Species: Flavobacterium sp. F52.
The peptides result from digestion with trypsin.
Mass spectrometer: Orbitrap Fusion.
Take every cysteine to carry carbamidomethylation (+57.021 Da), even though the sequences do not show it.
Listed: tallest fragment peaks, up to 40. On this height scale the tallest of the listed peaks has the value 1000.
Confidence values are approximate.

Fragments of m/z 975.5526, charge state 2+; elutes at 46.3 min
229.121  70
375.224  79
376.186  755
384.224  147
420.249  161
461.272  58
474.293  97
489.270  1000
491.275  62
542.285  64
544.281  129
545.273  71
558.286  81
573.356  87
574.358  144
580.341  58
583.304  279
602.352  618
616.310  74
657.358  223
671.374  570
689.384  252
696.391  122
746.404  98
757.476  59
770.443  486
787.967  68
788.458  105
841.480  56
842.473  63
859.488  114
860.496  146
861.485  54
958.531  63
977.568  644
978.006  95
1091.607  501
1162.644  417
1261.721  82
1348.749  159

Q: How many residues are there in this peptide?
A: 18 residues.

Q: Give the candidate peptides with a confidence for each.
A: DIFLLSVANPALLYSVSK, probability 99%

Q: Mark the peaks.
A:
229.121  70 [b2]
375.224  79 [n/a]
376.186  755 [b3]
384.224  147 [n/a]
420.249  161 [y4]
461.272  58 [a4]
474.293  97 [n/a]
489.270  1000 [b4]
491.275  62 [n/a]
542.285  64 [n/a]
544.281  129 [n/a]
545.273  71 [n/a]
558.286  81 [n/a]
573.356  87 [n/a]
574.358  144 [a5]
580.341  58 [n/a]
583.304  279 [y5]
602.352  618 [b5]
616.310  74 [n/a]
657.358  223 [n/a]
671.374  570 [b6-H2O]
689.384  252 [b6]
696.391  122 [y6]
746.404  98 [n/a]
757.476  59 [n/a]
770.443  486 [b7-H2O]
787.967  68 [y15++]
788.458  105 [b7]
841.480  56 [b8-H2O]
842.473  63 [n/a]
859.488  114 [b8]
860.496  146 [n/a]
861.485  54 [y16++]
958.531  63 [n/a]
977.568  644 [y9]
978.006  95 [n/a]
1091.607  501 [y10]
1162.644  417 [y11]
1261.721  82 [y12]
1348.749  159 [y13]

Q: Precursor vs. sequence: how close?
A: Referenced to the computed m/z of 975.5510, the error is +1.7 ppm.

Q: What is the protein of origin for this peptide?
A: Oxidoreductase (SAMN02927916_2770, A0ABY0LTZ2, Flavobacterium anhuiense), residues 99 to 116; it is shared, with other genes numbering 2.

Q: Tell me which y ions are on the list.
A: y4, y5, y6, y9, y10, y11, y12, y13, y15 and y16.

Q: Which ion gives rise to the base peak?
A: Ion: b4. m/z: 489.270. Corresponds to the first 4 residues (DIFL), charge 1+.